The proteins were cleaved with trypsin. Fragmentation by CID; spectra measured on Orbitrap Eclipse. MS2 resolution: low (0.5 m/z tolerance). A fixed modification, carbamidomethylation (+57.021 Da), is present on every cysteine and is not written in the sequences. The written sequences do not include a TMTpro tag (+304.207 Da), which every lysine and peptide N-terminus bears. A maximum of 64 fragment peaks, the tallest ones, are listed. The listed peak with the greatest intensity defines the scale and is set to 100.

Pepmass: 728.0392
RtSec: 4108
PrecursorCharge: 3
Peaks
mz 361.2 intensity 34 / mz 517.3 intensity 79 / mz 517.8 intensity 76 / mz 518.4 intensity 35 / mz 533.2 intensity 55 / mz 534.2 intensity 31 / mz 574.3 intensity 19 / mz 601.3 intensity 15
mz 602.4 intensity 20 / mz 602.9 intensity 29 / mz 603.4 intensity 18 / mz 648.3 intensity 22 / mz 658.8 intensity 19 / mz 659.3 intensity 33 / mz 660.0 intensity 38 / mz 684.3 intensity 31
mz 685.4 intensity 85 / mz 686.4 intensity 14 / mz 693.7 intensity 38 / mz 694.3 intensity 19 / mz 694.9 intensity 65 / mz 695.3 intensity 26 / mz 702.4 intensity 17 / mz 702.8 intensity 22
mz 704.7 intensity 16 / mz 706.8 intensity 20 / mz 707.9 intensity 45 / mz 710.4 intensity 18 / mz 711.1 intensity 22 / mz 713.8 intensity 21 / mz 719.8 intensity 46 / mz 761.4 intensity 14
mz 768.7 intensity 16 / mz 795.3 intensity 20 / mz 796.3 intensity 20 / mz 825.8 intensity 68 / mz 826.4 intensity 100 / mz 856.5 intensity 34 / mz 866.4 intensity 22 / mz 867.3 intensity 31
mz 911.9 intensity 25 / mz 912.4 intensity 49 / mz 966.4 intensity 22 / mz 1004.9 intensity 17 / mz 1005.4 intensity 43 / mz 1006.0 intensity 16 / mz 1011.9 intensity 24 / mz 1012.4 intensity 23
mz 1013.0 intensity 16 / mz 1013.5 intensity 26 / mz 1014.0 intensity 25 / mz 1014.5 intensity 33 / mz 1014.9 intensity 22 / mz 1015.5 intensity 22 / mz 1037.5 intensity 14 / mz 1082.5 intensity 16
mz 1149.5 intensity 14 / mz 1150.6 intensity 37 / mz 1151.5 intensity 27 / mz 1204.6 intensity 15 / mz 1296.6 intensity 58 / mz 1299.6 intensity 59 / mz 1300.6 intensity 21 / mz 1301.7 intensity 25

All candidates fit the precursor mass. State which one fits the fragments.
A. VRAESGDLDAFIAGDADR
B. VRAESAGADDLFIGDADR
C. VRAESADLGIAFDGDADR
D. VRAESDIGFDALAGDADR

C. How many b and y ions match? 6 for A, 7 for B, 15 for C and 5 for D.

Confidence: 0.99
Ions assigned: y3 = 361.2, b7^2+ = 517.3, y5 = 533.2, b9^2+ = 602.4, y6 = 648.3, b10^2+ = 658.8, b11^2+ = 694.9, y7 = 795.3, b13^2+ = 825.8, y8 = 866.4, b15^2+ = 911.9, b17^2+ = 1004.9, y11 = 1149.5